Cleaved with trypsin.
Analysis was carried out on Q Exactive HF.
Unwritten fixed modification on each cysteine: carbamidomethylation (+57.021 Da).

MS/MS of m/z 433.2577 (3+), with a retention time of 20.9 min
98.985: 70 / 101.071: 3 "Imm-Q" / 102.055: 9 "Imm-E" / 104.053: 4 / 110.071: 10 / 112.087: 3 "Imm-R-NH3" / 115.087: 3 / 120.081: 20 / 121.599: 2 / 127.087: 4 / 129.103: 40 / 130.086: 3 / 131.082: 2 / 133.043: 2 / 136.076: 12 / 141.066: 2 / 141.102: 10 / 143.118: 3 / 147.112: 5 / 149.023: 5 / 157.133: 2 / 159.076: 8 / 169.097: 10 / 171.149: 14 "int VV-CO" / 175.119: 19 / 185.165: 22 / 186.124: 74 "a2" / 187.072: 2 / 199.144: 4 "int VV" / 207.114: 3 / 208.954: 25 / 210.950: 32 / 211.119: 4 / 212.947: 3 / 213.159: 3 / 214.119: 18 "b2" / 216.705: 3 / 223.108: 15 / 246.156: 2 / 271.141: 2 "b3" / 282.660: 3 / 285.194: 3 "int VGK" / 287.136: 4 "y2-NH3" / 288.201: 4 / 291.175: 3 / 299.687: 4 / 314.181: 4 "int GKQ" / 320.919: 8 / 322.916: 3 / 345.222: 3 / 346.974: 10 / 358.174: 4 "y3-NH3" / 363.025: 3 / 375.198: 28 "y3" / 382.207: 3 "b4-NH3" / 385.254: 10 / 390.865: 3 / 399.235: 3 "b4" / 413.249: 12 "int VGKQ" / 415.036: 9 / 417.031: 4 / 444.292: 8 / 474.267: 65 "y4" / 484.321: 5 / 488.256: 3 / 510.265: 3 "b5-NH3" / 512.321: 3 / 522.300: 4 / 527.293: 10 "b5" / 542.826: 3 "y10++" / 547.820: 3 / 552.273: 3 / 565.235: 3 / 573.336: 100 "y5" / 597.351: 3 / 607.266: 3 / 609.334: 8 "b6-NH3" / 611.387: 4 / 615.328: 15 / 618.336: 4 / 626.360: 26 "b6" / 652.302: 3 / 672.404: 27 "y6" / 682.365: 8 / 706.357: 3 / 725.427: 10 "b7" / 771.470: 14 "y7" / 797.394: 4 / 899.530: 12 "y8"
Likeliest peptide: NVGKQVVVVARE
P(correct): 99%
Mods: none | Elemental formula: C56H100N18O17 | Calculated mass: 1296.7514 Da | Error: -0.1 ppm | Matched intensity: 49% | Bond coverage: 8 of 11 | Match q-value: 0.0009 | Order taken from the database: N1-V2, A10-E12